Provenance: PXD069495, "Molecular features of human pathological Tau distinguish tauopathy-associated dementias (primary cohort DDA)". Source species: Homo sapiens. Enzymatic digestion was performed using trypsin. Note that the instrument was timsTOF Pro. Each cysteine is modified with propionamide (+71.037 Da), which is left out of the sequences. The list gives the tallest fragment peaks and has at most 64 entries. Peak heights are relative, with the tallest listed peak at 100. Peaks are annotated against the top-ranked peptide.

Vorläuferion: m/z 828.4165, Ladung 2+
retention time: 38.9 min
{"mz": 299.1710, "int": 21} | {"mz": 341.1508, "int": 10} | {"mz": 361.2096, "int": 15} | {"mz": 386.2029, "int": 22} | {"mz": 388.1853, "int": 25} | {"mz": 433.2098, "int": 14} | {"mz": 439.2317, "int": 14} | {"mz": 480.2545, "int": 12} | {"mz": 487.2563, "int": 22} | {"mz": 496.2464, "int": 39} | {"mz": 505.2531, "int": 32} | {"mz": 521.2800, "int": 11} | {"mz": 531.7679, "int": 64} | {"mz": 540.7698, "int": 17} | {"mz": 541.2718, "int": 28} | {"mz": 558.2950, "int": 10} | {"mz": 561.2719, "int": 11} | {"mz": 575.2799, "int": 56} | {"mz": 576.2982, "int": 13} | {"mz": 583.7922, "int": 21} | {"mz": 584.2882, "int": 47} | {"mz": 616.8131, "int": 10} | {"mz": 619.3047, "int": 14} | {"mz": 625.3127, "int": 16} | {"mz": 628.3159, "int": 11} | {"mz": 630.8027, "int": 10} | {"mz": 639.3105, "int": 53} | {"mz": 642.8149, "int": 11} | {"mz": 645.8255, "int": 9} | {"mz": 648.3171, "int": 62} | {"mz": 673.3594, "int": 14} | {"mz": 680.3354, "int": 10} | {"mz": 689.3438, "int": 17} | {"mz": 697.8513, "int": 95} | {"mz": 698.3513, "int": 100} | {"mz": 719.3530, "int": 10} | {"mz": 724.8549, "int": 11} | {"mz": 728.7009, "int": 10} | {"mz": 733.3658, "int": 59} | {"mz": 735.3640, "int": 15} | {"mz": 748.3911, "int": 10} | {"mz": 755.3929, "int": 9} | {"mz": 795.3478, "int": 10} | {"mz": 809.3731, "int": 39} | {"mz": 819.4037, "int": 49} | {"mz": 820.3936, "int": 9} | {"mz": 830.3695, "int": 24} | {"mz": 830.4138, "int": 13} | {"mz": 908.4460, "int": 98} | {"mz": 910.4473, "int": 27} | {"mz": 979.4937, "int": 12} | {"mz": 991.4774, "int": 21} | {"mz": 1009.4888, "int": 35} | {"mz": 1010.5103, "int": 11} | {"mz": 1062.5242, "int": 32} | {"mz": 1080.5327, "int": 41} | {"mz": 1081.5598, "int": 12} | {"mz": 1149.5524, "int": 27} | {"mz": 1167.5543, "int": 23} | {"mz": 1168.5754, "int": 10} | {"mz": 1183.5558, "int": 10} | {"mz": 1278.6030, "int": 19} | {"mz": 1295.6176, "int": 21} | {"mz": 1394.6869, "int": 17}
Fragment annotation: 361.2096 -> y4, 576.2982 -> y6 +SQ, 748.3911 -> y8 +TA, 680.3354 -> b7, 809.3731 -> b8 +E, 908.4460 -> b9 +V, 1009.4888 -> b10 +T, 505.2531 -> b10(2+), 1080.5327 -> b11 +A, 540.7698 -> b11(2+), 1167.5543 -> b12 +S, 584.2882 -> b12(2+), 1295.6176 -> b13 +Q, 648.3171 -> b13(2+), 1394.6869 -> b14 +V, 697.8513 -> b14(2+), 733.3658 -> b15(2+) +A, 558.2950 -> y6-H2O, 830.4138 -> y9-NH3, 991.4774 -> b10-H2O, 496.2464 -> b10-H2O(2+), 1062.5242 -> b11-H2O, 531.7679 -> b11-H2O(2+), 1149.5524 -> b12-H2O, 575.2799 -> b12-H2O(2+), 1278.6030 -> b13-NH3, 639.3105 -> b13-H2O(2+), 689.3438 -> b14-NH3(2+), 724.8549 -> b15-NH3(2+), 819.4037 -> precursor-H2O(2+), 299.1710 -> int(QVA), 386.2029 -> int(ASQV), 388.1853 -> int(TASQ), 698.3513 -> b14(2+) isotope
Top hit: AALAHSEEVTASQVAAT (0.99)
Mods: none
Formula: C69H114N20O27
Monoisotopic mass: 1654.8162 Da
Precursor mass error: +1.3 ppm
Share of listed intensity explained: 75%
Bond coverage: 9 of 16
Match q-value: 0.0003
Protein's organism: Homo sapiens
Neutral mass: 1654.818 Da
Order taken from the database: A1-E7, A16-T17